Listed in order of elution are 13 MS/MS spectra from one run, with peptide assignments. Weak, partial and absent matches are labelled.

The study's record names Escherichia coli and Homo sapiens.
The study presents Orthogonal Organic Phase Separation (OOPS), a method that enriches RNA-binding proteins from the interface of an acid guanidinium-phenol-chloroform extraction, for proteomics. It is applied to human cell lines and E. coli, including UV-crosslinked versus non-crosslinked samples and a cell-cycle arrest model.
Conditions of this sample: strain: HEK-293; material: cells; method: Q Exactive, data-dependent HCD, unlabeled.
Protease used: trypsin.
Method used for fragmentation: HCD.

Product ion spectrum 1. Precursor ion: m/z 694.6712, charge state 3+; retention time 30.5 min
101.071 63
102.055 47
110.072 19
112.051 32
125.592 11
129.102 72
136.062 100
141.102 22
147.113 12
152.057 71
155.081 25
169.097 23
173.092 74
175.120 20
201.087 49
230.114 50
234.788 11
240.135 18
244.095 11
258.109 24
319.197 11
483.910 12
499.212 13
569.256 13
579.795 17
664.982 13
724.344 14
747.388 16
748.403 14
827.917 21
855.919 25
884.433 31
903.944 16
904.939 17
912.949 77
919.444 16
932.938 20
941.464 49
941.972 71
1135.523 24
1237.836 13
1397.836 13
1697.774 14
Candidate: AEGGGGGGRPGAPAAGDGK(+57.02)TEQK, 0.25 / AEGGGGGGRPGAPAAGDGKTE(+57.02)QK, 0.10
The site of the modification is ambiguous.
Neutral mass: 2080.992 Da
Fragment annotation, taking the likeliest candidate:
101.071 63 imm. Q
102.055 47 imm. E
110.072 19 ?
112.051 32 ?
125.592 11 ?
129.102 72 y(1)-H2O
136.062 100 ?
141.102 22 ?
147.113 12 y(1)
152.057 71 ?
155.081 25 ?
169.097 23 ?
173.092 74 a(2)
175.120 20 ?
201.087 49 b(2)
230.114 50 a(3)
234.788 11 ?
240.135 18 int APA
244.095 11 int EGG
258.109 24 b(3)
319.197 11 ?
483.910 12 ?
499.212 13 ?
569.256 13 ?
579.795 17 y(11) 2+
664.982 13 ?
724.344 14 ?
747.388 16 y(6)
748.403 14 ?
827.917 21 ?
855.919 25 y(18) 2+
884.433 31 y(19) 2+
903.944 16 y(20)-H2O 2+
904.939 17 ?
912.949 77 y(20) 2+
919.444 16 y(8)
932.938 20 y(21)-NH3 2+
941.464 49 y(21) 2+
941.972 71 y(21) 2+ iso1
1135.523 24 ?
1237.836 13 ?
1397.836 13 ?
1697.774 14 ?

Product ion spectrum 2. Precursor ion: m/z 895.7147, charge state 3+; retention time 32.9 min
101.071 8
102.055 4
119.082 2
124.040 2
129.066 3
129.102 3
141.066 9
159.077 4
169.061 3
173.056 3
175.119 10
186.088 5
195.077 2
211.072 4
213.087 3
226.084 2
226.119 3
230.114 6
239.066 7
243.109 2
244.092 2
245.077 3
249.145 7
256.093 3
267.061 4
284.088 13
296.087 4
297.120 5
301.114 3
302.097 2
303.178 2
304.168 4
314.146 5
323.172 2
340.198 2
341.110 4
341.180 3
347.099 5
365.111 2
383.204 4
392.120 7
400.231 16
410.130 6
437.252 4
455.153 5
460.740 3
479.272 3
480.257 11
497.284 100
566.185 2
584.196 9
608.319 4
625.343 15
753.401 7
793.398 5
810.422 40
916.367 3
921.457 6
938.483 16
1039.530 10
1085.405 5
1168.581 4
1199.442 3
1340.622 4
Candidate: (+57.02)-EDGNEEDKENQGDETQGQQPPQR, 0.45 / E(+57.02)DGNEEDKENQGDETQGQQPPQR, 0.20 / ED(+57.02)GNEEDKENQGDETQGQQPPQR, 0.05
The site of the modification is ambiguous.
Neutral mass: 2684.122 Da
Fragment annotation, taking the likeliest candidate:
101.071 8 imm. Q
102.055 4 imm. E
119.082 2 ?
124.040 2 ?
129.066 3 ?
129.102 3 ?
141.066 9 ?
159.077 4 a(1)
169.061 3 ?
173.056 3 int DG
175.119 10 y(1)
186.088 5 int QG
195.077 2 ?
211.072 4 ?
213.087 3 ?
226.084 2 int NE-H2O
226.119 3 int QP
230.114 6 int TQ
239.066 7 ?
243.109 2 int NQ
244.092 2 int NE
245.077 3 int ED
249.145 7 y(4) 2+
256.093 3 ?
267.061 4 ?
284.088 13 b(2)-H2O
296.087 4 ?
297.120 5 ?
301.114 3 int GNE
302.097 2 b(2)
303.178 2 y(2)
304.168 4 ?
314.146 5 int QGQ
323.172 2 int QPP
340.198 2 ?
341.110 4 b(3)-H2O
341.180 3 ?
347.099 5 ?
365.111 2 ?
383.204 4 y(3)-NH3
392.120 7 ?
400.231 16 y(3)
410.130 6 ?
437.252 4 ?
455.153 5 b(4)-H2O
460.740 3 ?
479.272 3 y(4)-H2O
480.257 11 y(4)-NH3
497.284 100 y(4)
566.185 2 ?
584.196 9 b(5)-H2O
608.319 4 y(5)-NH3
625.343 15 y(5)
753.401 7 y(6)
793.398 5 y(7)-NH3
810.422 40 y(7)
916.367 3 ?
921.457 6 y(8)-NH3
938.483 16 y(8)
1039.530 10 y(9)
1085.405 5 b(9)-H2O
1168.581 4 y(10)
1199.442 3 b(10)-H2O
1340.622 4 y(12)

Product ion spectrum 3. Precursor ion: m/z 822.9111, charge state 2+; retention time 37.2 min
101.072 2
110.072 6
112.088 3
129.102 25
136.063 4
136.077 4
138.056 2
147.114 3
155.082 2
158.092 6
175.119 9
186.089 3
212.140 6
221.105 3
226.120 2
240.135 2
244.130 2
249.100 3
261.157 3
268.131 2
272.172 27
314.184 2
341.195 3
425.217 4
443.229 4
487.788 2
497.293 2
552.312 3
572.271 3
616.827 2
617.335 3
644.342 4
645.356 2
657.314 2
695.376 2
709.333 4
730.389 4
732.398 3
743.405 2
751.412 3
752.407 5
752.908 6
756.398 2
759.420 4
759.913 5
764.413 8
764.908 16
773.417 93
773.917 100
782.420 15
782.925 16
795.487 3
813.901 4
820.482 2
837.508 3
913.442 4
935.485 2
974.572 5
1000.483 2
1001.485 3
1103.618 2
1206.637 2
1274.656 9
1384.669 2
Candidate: (+57.02)-LRESTPGDSPSTVNK, 0.25 / LRE(+57.02)STPGDSPSTVNK, 0.05
The site of the modification is ambiguous.
Neutral mass: 1643.808 Da
Fragment annotation, taking the likeliest candidate:
101.072 2 ?
110.072 6 ?
112.088 3 imm. R-NH3
129.102 25 y(1)-H2O
136.063 4 ?
136.077 4 ?
138.056 2 ?
147.114 3 y(1)
155.082 2 ?
158.092 6 ?
175.119 9 ?
186.089 3 ?
212.140 6 ?
221.105 3 ?
226.120 2 ?
240.135 2 ?
244.130 2 y(2)-NH3
249.100 3 ?
261.157 3 y(2)
268.131 2 ?
272.172 27 ?
314.184 2 ?
341.195 3 ?
425.217 4 ?
443.229 4 ?
487.788 2 ?
497.293 2 ?
552.312 3 ?
572.271 3 ?
616.827 2 ?
617.335 3 ?
644.342 4 b(5)
645.356 2 y(6)
657.314 2 ?
695.376 2 ?
709.333 4 ?
730.389 4 ?
732.398 3 y(7)
743.405 2 ?
751.412 3 ?
752.407 5 ?
752.908 6 ?
756.398 2 ?
759.420 4 ?
759.913 5 ?
764.413 8 ?
764.908 16 ?
773.417 93 ?
773.917 100 ?
782.420 15 ?
782.925 16 ?
795.487 3 ?
813.901 4 precursor-H2O 2+
820.482 2 ?
837.508 3 ?
913.442 4 b(8)
935.485 2 ?
974.572 5 ?
1000.483 2 b(9)
1001.485 3 y(10)
1103.618 2 ?
1206.637 2 ?
1274.656 9 ?
1384.669 2 b(13)

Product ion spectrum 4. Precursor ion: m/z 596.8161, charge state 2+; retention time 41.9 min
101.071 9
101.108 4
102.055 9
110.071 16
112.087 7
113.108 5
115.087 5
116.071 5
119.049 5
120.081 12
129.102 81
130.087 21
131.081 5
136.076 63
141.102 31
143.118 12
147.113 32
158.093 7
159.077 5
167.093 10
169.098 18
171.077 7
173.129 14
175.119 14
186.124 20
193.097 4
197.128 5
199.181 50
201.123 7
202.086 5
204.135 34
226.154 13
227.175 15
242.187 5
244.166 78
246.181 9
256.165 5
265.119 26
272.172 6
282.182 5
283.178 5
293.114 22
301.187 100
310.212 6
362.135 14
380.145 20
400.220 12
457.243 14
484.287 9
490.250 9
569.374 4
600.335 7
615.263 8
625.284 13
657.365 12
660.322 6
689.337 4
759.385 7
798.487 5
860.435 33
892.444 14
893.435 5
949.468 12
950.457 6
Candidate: YESLK(+57.02)GVDPK, 0.30 / YESLKGVD(+57.02)PK, 0.10
The site of the modification is ambiguous.
Neutral mass: 1191.618 Da
Fragment annotation, taking the likeliest candidate:
101.071 9 ?
101.108 4 imm. K
102.055 9 imm. E
110.071 16 ?
112.087 7 ?
113.108 5 ?
115.087 5 ?
116.071 5 ?
119.049 5 ?
120.081 12 ?
129.102 81 y(1)-H2O
130.087 21 y(1)-NH3
131.081 5 ?
136.076 63 imm. Y
141.102 31 ?
143.118 12 ?
147.113 32 y(1)
158.093 7 ?
159.077 5 ?
167.093 10 ?
169.098 18 ?
171.077 7 ?
173.129 14 ?
175.119 14 ?
186.124 20 ?
193.097 4 ?
197.128 5 ?
199.181 50 ?
201.123 7 ?
202.086 5 ?
204.135 34 ?
226.154 13 y(2)-H2O
227.175 15 ?
242.187 5 ?
244.166 78 y(2)
246.181 9 ?
256.165 5 ?
265.119 26 a(2)
272.172 6 ?
282.182 5 ?
283.178 5 ?
293.114 22 b(2)
301.187 100 ?
310.212 6 ?
362.135 14 b(3)-H2O
380.145 20 b(3)
400.220 12 ?
457.243 14 int K(+57.02)GVD
484.287 9 ?
490.250 9 ?
569.374 4 ?
600.335 7 ?
615.263 8 ?
625.284 13 ?
657.365 12 ?
660.322 6 ?
689.337 4 ?
759.385 7 ?
798.487 5 ?
860.435 33 ?
892.444 14 ?
893.435 5 ?
949.468 12 b(8)
950.457 6 ?

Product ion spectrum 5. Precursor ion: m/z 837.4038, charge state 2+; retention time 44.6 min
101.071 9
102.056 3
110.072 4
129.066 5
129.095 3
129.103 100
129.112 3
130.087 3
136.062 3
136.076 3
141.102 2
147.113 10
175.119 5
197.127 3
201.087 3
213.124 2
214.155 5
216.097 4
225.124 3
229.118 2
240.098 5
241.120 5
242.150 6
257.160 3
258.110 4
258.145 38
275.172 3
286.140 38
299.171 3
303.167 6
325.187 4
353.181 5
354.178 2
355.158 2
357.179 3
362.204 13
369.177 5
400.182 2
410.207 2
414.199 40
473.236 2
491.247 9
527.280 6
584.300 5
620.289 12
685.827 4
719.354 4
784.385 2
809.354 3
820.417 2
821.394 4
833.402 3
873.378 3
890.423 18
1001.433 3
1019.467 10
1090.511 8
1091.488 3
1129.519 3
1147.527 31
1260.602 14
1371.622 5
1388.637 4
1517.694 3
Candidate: (+57.02)-VEQLGAEGNVEESQK, 0.85
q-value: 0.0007
Source protein: Putative RNA-binding protein Luc7-like 2 (LUC7L2, Q9Y383)
Neutral mass: 1672.793 Da
Residues the ladder does not order: none
Fragment annotation:
101.071 9 imm. Q
102.056 3 imm. E
110.072 4 ?
129.066 5 int GA
129.095 3 ?
129.103 100 a(1)
129.112 3 ?
130.087 3 y(1)-NH3
136.062 3 ?
136.076 3 ?
141.102 2 ?
147.113 10 y(1)
175.119 5 ?
197.127 3 ?
201.087 3 int AE
213.124 2 ?
214.155 5 int QL-CO
216.097 4 int SQ
225.124 3 ?
229.118 2 int VE
240.098 5 int EQ-H2O
241.120 5 ?
242.150 6 int QL
257.160 3 y(2)-H2O
258.110 4 int EQ
258.145 38 a(2)
275.172 3 y(2)
286.140 38 b(2)
299.171 3 int QLG
303.167 6 ?
325.187 4 ?
353.181 5 ?
354.178 2 ?
355.158 2 ?
357.179 3 ?
362.204 13 y(3)
369.177 5 ?
400.182 2 int EGNV
410.207 2 ?
414.199 40 b(3)
473.236 2 y(4)-H2O
491.247 9 y(4)
527.280 6 b(4)
584.300 5 b(5)
620.289 12 y(5)
685.827 4 y(13)-H2O 2+
719.354 4 y(6)
784.385 2 b(7)
809.354 3 ?
820.417 2 ?
821.394 4 ?
833.402 3 y(7)
873.378 3 ?
890.423 18 y(8)
1001.433 3 ?
1019.467 10 y(9)
1090.511 8 y(10)
1091.488 3 ?
1129.519 3 y(11)-H2O
1147.527 31 y(11)
1260.602 14 y(12)
1371.622 5 ?
1388.637 4 ?
1517.694 3 y(14)

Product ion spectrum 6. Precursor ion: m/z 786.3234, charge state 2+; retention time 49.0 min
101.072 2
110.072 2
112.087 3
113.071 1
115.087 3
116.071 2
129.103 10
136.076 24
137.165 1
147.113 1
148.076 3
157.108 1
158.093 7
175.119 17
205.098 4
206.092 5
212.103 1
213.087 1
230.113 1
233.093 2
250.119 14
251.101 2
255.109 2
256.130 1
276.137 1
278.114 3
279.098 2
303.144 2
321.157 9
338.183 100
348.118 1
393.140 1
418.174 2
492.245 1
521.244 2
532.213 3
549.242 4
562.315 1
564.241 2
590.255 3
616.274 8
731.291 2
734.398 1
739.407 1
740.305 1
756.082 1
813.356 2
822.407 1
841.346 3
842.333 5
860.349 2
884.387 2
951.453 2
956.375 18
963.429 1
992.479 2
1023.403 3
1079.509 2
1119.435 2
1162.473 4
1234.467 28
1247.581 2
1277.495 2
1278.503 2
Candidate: (+57.02)-GYDRYEDYDYR, 0.70
Neutral mass: 1570.632 Da
Fragment annotation:
101.072 2 ?
110.072 2 ?
112.087 3 imm. R-NH3
113.071 1 ?
115.087 3 ?
116.071 2 ?
129.103 10 ?
136.076 24 imm. Y
137.165 1 ?
147.113 1 ?
148.076 3 ?
157.108 1 y(1)-H2O
158.093 7 y(1)-NH3
175.119 17 y(1)
205.098 4 ?
206.092 5 ?
212.103 1 ?
213.087 1 ?
230.113 1 ?
233.093 2 ?
250.119 14 a(2)
251.101 2 int YD-CO
255.109 2 ?
256.130 1 ?
276.137 1 ?
278.114 3 b(2)
279.098 2 int YD
303.144 2 ?
321.157 9 y(2)-NH3
338.183 100 y(2)
348.118 1 ?
393.140 1 b(3)
418.174 2 ?
492.245 1 ?
521.244 2 a(4)
532.213 3 b(4)-NH3
549.242 4 b(4)
562.315 1 ?
564.241 2 int DRYE
590.255 3 y(8) 2+
616.274 8 y(4)
731.291 2 y(5)
734.398 1 ?
739.407 1 ?
740.305 1 ?
756.082 1 ?
813.356 2 a(6)
822.407 1 ?
841.346 3 b(6)
842.333 5 y(6)-H2O
860.349 2 y(6)
884.387 2 ?
951.453 2 ?
956.375 18 b(7)
963.429 1 ?
992.479 2 ?
1023.403 3 y(7)
1079.509 2 ?
1119.435 2 b(8)
1162.473 4 y(8)-NH3
1234.467 28 b(9)
1247.581 2 ?
1277.495 2 y(9)-NH3
1278.503 2 y(9)-NH3 iso1

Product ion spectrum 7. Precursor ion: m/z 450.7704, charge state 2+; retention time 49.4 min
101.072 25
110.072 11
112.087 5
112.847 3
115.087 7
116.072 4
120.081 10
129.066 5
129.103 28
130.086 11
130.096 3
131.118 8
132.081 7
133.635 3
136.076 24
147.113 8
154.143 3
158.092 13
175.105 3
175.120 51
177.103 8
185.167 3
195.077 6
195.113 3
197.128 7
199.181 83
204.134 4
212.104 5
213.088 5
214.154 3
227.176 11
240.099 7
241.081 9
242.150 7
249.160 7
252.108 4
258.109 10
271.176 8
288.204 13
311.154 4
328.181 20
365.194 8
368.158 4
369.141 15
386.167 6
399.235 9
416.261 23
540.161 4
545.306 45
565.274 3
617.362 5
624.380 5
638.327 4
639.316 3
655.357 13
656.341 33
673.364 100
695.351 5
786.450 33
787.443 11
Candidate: LLQEQLR selected as M+1, 0.99
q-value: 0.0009
Neutral mass: 899.526 Da (M+1 peak)
Residues the ladder does not order: none
Fragment annotation:
101.072 25 imm. Q
110.072 11 ?
112.087 5 imm. R-NH3
112.847 3 ?
115.087 7 ?
116.072 4 ?
120.081 10 ?
129.066 5 ?
129.103 28 ?
130.086 11 ?
130.096 3 ?
131.118 8 ?
132.081 7 ?
133.635 3 ?
136.076 24 ?
147.113 8 ?
154.143 3 ?
158.092 13 y(1)-NH3
175.105 3 ?
175.120 51 y(1)
177.103 8 ?
185.167 3 ?
195.077 6 ?
195.113 3 ?
197.128 7 ?
199.181 83 a(2)
204.134 4 ?
212.104 5 ?
213.088 5 ?
214.154 3 int LQ-CO
227.176 11 b(2)
240.099 7 int QE-H2O
241.081 9 ?
242.150 7 int LQ
249.160 7 ?
252.108 4 ?
258.109 10 int QE
271.176 8 y(2)-NH3
288.204 13 y(2)
311.154 4 ?
328.181 20 y(5)-H2O 2+
365.194 8 ?
368.158 4 int QEQ-H2O
369.141 15 ?
386.167 6 int QEQ
399.235 9 y(3)-NH3
416.261 23 y(3)
540.161 4 ?
545.306 45 y(4)
565.274 3 ?
617.362 5 ?
624.380 5 ?
638.327 4 ?
639.316 3 ?
655.357 13 y(5)-H2O
656.341 33 y(5)-NH3
673.364 100 y(5)
695.351 5 ?
786.450 33 y(6)
787.443 11 ?

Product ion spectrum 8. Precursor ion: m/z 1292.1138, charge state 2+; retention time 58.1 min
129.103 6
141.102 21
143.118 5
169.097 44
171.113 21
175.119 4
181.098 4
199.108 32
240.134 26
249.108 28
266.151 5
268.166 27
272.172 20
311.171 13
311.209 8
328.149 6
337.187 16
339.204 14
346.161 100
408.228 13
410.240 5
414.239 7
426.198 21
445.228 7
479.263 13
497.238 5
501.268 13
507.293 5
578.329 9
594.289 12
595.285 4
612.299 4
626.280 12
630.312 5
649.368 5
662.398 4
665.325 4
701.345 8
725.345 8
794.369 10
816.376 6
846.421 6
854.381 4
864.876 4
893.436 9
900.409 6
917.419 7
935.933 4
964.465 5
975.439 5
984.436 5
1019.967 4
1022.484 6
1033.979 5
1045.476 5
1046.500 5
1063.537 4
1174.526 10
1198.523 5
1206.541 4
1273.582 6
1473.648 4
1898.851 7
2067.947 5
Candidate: VAPAPAAADAEVEQTDAESKDAVPTE selected as M+1, 0.90
Source protein: A-kinase anchor protein 8 (AKAP8, O43823)
Neutral mass: 2582.213 Da (M+1 peak)
Residues the ladder does not order: V1-A2, P5-A6, D9-E11, E13-D16, A17-E18, S19-D21, T25-E26
Fragment annotation:
129.103 6 ?
141.102 21 ?
143.118 5 a(2)
169.097 44 ?
171.113 21 b(2)
175.119 4 ?
181.098 4 ?
199.108 32 ?
240.134 26 int APA
249.108 28 y(2)
266.151 5 int PAP
268.166 27 b(3)
272.172 20 ?
311.171 13 int APAA
311.209 8 a(4)
328.149 6 y(3)-H2O
337.187 16 int APAP
339.204 14 b(4)
346.161 100 y(3)
408.228 13 ?
410.240 5 ?
414.239 7 ?
426.198 21 int PAAAD
445.228 7 y(4)
479.263 13 int PAPAAA
497.238 5 int PAAADA
501.268 13 ?
507.293 5 b(6)
578.329 9 b(7)
594.289 12 ?
595.285 4 ?
612.299 4 ?
626.280 12 ?
630.312 5 ?
649.368 5 b(8)
662.398 4 ?
665.325 4 ?
701.345 8 ?
725.345 8 ?
794.369 10 ?
816.376 6 ?
846.421 6 y(8)
854.381 4 ?
864.876 4 ?
893.436 9 ?
900.409 6 ?
917.419 7 ?
935.933 4 ?
964.465 5 b(11)
975.439 5 ?
984.436 5 ?
1019.967 4 ?
1022.484 6 ?
1033.979 5 b(21) 2+
1045.476 5 ?
1046.500 5 y(10)
1063.537 4 b(12)
1174.526 10 ?
1198.523 5 ?
1206.541 4 ?
1273.582 6 ?
1473.648 4 ?
1898.851 7 ?
2067.947 5 ?

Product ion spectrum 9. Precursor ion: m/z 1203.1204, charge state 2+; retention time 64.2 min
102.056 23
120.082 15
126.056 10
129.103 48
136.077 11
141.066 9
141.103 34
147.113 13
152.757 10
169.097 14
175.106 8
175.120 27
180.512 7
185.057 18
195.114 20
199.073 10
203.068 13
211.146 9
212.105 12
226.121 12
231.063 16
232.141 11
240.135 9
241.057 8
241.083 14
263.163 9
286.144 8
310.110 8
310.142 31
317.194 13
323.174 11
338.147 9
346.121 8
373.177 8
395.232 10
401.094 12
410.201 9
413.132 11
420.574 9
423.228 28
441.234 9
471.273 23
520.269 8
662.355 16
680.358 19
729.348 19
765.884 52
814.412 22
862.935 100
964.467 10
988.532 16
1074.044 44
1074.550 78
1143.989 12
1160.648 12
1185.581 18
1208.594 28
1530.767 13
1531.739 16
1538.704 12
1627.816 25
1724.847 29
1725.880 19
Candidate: ASVPPDLPPPPQPAPVDEEPQAR selected as M+1, 0.90
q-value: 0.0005
Source protein: Msx2-interacting protein (SPEN, Q96T58)
Neutral mass: 2404.226 Da (M+1 peak)
Residues the ladder does not order: A1-V3, P4-L7, P10-Q12, P13-D17, P20-A22
Fragment annotation:
102.056 23 imm. E
120.082 15 ?
126.056 10 ?
129.103 48 ?
136.077 11 ?
141.066 9 b(2)-H2O
141.103 34 ?
147.113 13 ?
152.757 10 ?
169.097 14 ?
175.106 8 ?
175.120 27 y(1)
180.512 7 ?
185.057 18 ?
195.114 20 ?
199.073 10 ?
203.068 13 ?
211.146 9 ?
212.105 12 ?
226.121 12 ?
231.063 16 ?
232.141 11 ?
240.135 9 b(3)-H2O
241.057 8 ?
241.083 14 ?
263.163 9 ?
286.144 8 ?
310.110 8 ?
310.142 31 int PPD
317.194 13 ?
323.174 11 int PPQ
338.147 9 ?
346.121 8 ?
373.177 8 ?
395.232 10 ?
401.094 12 ?
410.201 9 ?
413.132 11 ?
420.574 9 ?
423.228 28 int PPDL
441.234 9 ?
471.273 23 y(4)
520.269 8 ?
662.355 16 b(7)-H2O
680.358 19 b(7)
729.348 19 y(6)
765.884 52 y(14) 2+
814.412 22 y(15) 2+
862.935 100 y(16) 2+
964.467 10 ?
988.532 16 ?
1074.044 44 y(20) 2+
1074.550 78 y(20) 2+ iso1
1143.989 12 ?
1160.648 12 ?
1185.581 18 ?
1208.594 28 y(11)
1530.767 13 y(14)
1531.739 16 ?
1538.704 12 ?
1627.816 25 y(15)
1724.847 29 y(16)
1725.880 19 ?

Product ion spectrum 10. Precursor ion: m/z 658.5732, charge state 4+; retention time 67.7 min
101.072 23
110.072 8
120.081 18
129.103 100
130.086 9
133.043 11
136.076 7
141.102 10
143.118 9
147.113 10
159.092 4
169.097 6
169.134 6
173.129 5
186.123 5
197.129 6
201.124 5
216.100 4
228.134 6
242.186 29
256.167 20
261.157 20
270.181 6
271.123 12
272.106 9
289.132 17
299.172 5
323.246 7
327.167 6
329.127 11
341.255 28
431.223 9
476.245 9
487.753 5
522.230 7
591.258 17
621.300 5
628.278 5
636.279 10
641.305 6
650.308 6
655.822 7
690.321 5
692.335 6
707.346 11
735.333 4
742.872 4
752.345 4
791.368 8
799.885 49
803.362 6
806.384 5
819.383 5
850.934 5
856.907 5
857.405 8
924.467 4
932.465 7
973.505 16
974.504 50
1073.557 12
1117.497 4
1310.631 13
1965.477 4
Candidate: C(+57.02)KPVNTFVHESLADVQAVC(+57.02)SQKN, 0.90
Source protein: Ribonuclease pancreatic (RNASE1, P61823)
Neutral mass: 2630.264 Da
Residues the ladder does not order: C1-K2, P3-S11, L12-D14, V15-Q16, S20-Q21, K22-N23
Fragment annotation:
101.072 23 imm. Q
110.072 8 imm. H
120.081 18 imm. F
129.103 100 ?
130.086 9 ?
133.043 11 a(1)
136.076 7 ?
141.102 10 ?
143.118 9 ?
147.113 10 ?
159.092 4 ?
169.097 6 ?
169.134 6 ?
173.129 5 ?
186.123 5 ?
197.129 6 ?
201.124 5 ?
216.100 4 ?
228.134 6 ?
242.186 29 ?
256.167 20 ?
261.157 20 y(2)
270.181 6 ?
271.123 12 b(2)-H2O
272.106 9 b(2)-NH3
289.132 17 b(2)
299.172 5 int VQA
323.246 7 ?
327.167 6 ?
329.127 11 ?
341.255 28 ?
431.223 9 ?
476.245 9 y(4)
487.753 5 ?
522.230 7 ?
591.258 17 ?
621.300 5 ?
628.278 5 ?
636.279 10 y(5)
641.305 6 b(11)-H2O 2+
650.308 6 b(11) 2+
655.822 7 ?
690.321 5 ?
692.335 6 ?
707.346 11 ?
735.333 4 y(6)
742.872 4 ?
752.345 4 ?
791.368 8 b(14)-NH3 2+
799.885 49 b(14) 2+
803.362 6 ?
806.384 5 y(7)
819.383 5 ?
850.934 5 ?
856.907 5 ?
857.405 8 ?
924.467 4 ?
932.465 7 ?
973.505 16 ?
974.504 50 ?
1073.557 12 ?
1117.497 4 ?
1310.631 13 ?
1965.477 4 ?

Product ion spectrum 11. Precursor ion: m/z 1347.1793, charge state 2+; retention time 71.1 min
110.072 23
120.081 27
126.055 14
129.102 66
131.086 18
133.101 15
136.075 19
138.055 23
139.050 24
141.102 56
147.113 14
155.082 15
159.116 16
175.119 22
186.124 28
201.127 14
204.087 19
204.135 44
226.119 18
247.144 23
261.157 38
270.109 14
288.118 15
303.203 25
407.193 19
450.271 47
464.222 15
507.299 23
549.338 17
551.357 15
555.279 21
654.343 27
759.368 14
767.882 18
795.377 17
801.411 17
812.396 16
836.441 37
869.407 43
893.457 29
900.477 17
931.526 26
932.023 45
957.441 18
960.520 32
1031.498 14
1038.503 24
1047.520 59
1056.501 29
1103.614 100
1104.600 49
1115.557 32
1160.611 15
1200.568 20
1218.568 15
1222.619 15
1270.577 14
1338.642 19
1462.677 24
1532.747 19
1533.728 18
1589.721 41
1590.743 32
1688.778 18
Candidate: unassigned
Neutral mass: 2692.344 Da

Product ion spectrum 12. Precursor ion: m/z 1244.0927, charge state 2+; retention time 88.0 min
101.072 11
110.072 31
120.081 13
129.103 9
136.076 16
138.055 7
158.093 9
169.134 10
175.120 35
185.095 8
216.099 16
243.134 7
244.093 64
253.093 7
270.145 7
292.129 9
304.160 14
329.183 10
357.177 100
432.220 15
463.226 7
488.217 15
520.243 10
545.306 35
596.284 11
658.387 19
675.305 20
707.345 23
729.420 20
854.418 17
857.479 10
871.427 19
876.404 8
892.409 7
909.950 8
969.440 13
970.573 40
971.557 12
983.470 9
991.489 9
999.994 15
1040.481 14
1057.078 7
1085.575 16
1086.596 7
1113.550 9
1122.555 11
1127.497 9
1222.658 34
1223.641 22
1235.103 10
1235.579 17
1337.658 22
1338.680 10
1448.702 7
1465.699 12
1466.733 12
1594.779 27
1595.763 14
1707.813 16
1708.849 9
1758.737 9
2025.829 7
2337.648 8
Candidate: NELMYQLEQ(+0.98)DHDLQAILQER, 0.90
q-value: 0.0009
Source protein: ATP-dependent RNA helicase A (DHX9, Q08211)
Neutral mass: 2486.171 Da
Residues the ladder does not order: N1-E2, Y5-Q6
Fragment annotation:
101.072 11 imm. Q
110.072 31 imm. H
120.081 13 ?
129.103 9 ?
136.076 16 imm. Y
138.055 7 ?
158.093 9 y(1)-NH3
169.134 10 ?
175.120 35 y(1)
185.095 8 ?
216.099 16 a(2)
243.134 7 int EL
244.093 64 b(2)
253.093 7 int DH
270.145 7 ?
292.129 9 int YQ
304.160 14 y(2)
329.183 10 a(3)
357.177 100 b(3)
432.220 15 y(3)
463.226 7 ?
488.217 15 b(4)
520.243 10 ?
545.306 35 y(4)
596.284 11 ?
658.387 19 y(5)
675.305 20 ?
707.345 23 ?
729.420 20 y(6)
854.418 17 ?
857.479 10 y(7)
871.427 19 ?
876.404 8 ?
892.409 7 b(7)
909.950 8 y(15)-H2O 2+
969.440 13 ?
970.573 40 y(8)
971.557 12 ?
983.470 9 ?
991.489 9 y(16)-H2O 2+
999.994 15 ?
1040.481 14 ?
1057.078 7 ?
1085.575 16 y(9)
1086.596 7 ?
1113.550 9 y(18)-H2O 2+
1122.555 11 y(18) 2+
1127.497 9 ?
1222.658 34 y(10)
1223.641 22 ?
1235.103 10 precursor-H2O 2+
1235.579 17 precursor-NH3 2+
1337.658 22 y(11)
1338.680 10 ?
1448.702 7 y(12)-H2O
1465.699 12 ?
1466.733 12 y(12)
1594.779 27 ?
1595.763 14 y(13)
1707.813 16 ?
1708.849 9 y(14)
1758.737 9 b(14)
2025.829 7 ?
2337.648 8 ?

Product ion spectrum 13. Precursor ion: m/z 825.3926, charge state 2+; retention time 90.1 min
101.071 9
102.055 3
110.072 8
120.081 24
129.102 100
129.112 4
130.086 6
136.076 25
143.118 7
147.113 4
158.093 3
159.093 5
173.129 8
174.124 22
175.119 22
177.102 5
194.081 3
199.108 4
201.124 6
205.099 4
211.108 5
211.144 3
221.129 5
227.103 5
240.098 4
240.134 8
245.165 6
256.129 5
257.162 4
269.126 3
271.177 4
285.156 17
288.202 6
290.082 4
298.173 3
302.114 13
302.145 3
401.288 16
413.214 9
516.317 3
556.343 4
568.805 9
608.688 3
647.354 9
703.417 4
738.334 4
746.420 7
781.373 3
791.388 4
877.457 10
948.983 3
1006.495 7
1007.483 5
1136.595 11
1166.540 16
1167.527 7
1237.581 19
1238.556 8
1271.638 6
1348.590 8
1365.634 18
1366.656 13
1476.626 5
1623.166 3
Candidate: (+57.02)-VQQAC(+57.02)EMVMDILR, 0.70
Neutral mass: 1648.771 Da
Fragment annotation:
101.071 9 imm. Q
102.055 3 imm. E
110.072 8 ?
120.081 24 ?
129.102 100 a(1)
129.112 4 imm. R
130.086 6 ?
136.076 25 ?
143.118 7 ?
147.113 4 ?
158.093 3 y(1)-NH3
159.093 5 ?
173.129 8 ?
174.124 22 ?
175.119 22 y(1)
177.102 5 ?
194.081 3 ?
199.108 4 ?
201.124 6 ?
205.099 4 ?
211.108 5 ?
211.144 3 ?
221.129 5 ?
227.103 5 ?
240.098 4 ?
240.134 8 ?
245.165 6 ?
256.129 5 ?
257.162 4 a(2)
269.126 3 ?
271.177 4 y(2)-NH3
285.156 17 b(2)
288.202 6 y(2)
290.082 4 int C(+57.02)E
298.173 3 ?
302.114 13 ?
302.145 3 ?
401.288 16 y(3)
413.214 9 b(3)
516.317 3 y(4)
556.343 4 ?
568.805 9 ?
608.688 3 ?
647.354 9 y(5)
703.417 4 ?
738.334 4 y(12)-H2O 2+
746.420 7 y(6)
781.373 3 ?
791.388 4 ?
877.457 10 y(7)
948.983 3 ?
1006.495 7 y(8)
1007.483 5 ?
1136.595 11 ?
1166.540 16 y(9)
1167.527 7 ?
1237.581 19 y(10)
1238.556 8 ?
1271.638 6 ?
1348.590 8 y(11)-NH3
1365.634 18 y(11)
1366.656 13 ?
1476.626 5 ?
1623.166 3 ?